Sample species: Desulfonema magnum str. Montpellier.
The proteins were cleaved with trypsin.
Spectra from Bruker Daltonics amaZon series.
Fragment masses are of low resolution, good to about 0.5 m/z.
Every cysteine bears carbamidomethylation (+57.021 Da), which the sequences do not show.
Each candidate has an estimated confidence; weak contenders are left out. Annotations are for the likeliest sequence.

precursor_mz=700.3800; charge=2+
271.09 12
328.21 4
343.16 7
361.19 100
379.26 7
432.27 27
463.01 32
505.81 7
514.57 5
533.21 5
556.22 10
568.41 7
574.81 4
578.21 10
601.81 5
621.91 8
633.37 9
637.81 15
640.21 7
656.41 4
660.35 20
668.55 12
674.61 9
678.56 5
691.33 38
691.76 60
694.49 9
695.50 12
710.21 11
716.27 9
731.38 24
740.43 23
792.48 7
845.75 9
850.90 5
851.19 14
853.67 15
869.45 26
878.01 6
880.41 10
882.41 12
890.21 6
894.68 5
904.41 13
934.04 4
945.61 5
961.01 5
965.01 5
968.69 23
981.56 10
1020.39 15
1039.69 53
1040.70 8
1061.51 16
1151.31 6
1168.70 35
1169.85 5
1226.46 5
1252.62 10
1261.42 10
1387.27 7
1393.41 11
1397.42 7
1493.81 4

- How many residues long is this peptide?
  It contains 13 residues.

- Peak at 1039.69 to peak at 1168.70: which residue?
  Between the peaks lies a gap of 129.01, matching glutamate (E), for which the residue mass is 129.04.

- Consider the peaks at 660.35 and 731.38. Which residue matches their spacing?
  The residue mass of alanine (A) is 71.04, which matches the gap of 71.03.

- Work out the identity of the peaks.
  * 361.19 = y3
* 432.27 = y4
* 660.35 = y6
* 731.38 = y7
* 328.21 = b3
* 556.22 = b5
* 740.43 = b7
* 869.45 = b8
* 968.69 = b9
* 1039.69 = b10
* 1168.70 = b11
* 343.16 = y3-H2O
* 691.76 = parent-H2O(2+)
* 1040.70 = b10 isotope
* 1169.85 = b11 isotope

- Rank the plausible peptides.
  DLVEVLAEVAEGR, probability 0.99

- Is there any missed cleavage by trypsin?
  No missed cleavages.

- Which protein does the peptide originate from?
  Carbon monoxide dehydrogenase (cooS, A0A975GQA3), residues 100 to 112.

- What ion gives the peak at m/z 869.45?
  m/z 869.45 is labelled b8, which refers to the first 8 residues (DLVEVLAE), charge 1+.

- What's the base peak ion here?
  The ion y3 accounts for m/z 361.19: the last 3 residues (EGR), charge 1+.